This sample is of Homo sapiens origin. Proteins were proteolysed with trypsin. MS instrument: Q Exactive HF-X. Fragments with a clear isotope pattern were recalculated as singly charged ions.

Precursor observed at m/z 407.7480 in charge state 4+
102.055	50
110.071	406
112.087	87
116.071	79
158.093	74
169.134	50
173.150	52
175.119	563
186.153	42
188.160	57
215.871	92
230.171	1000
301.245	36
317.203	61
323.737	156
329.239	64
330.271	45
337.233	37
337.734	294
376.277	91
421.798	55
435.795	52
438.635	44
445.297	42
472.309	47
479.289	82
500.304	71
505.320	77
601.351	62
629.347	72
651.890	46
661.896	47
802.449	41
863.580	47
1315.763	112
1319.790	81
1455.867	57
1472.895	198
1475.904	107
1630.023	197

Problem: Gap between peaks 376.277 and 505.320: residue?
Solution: That is a gap of 129.043, so it matches glutamate (E) (residue mass 129.043).

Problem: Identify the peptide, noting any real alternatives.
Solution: [TMT6plex]-VNGEHK[TMT6plex]EK[TMT6plex]
How sure: confident, 99%

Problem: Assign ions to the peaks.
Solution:
102.055,imm E
110.071,imm H
230.171,intact tag
301.245,a1
329.239,b1
376.277,y1
472.309,a3
500.304,b3
505.320,y2
601.351,a4
629.347,b4

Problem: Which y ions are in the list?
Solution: y1 and y2.